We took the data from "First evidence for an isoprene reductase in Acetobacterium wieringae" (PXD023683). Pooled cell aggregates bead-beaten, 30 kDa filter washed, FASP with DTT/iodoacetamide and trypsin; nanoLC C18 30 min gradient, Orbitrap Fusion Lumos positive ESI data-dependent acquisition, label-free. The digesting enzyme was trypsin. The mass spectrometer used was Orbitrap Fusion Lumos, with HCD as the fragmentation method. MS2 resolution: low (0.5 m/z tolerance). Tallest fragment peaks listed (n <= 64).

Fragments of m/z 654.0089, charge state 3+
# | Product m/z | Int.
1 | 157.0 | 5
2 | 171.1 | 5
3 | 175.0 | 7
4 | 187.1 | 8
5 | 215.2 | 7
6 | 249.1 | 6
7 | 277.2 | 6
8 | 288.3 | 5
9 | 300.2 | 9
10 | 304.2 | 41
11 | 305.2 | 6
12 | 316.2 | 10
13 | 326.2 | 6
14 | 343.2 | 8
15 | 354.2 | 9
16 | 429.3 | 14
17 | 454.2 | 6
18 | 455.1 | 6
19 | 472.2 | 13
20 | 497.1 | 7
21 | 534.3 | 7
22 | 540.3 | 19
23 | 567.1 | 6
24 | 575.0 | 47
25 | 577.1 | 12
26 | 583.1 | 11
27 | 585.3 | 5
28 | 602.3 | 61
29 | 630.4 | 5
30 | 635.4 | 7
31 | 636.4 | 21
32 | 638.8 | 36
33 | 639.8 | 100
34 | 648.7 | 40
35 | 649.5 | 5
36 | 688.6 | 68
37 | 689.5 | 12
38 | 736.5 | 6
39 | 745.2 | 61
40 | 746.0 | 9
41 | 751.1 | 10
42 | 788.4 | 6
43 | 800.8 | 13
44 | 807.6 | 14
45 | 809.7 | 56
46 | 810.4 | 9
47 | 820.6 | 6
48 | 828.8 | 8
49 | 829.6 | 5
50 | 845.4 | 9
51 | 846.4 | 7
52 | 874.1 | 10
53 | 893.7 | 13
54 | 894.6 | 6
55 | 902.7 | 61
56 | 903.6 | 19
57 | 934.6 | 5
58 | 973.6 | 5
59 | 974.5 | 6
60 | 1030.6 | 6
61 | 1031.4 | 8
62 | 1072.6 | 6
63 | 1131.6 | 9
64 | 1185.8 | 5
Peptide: (+43.01)-LGEELVKPIYAERDER
Confidence: medium, 80%
Measured neutral mass: 1959.005 Da
Interpreted peaks: 175.0 (y1); 288.3 (y4(2+)); 304.2 (y2); 343.2 (b3); 454.2 (b4-H2O); 472.2 (b4); 497.1 (y12(3+)); 540.3 (y13(3+)); 575.0 (y9(2+) or y4); 583.1 (y14(3+)); 585.3 (b5); 602.3 (y15(3+)); 638.8 (y10(2+)); 688.6 (y11(2+)); 745.2 (y12(2+)); 809.7 (y13(2+)); 874.1 (y14(2+)); 893.7 (b15(2+) or y15-H2O(2+)); 902.7 (y15(2+)); 1131.6 (y9-NH3); 1185.8 (b10)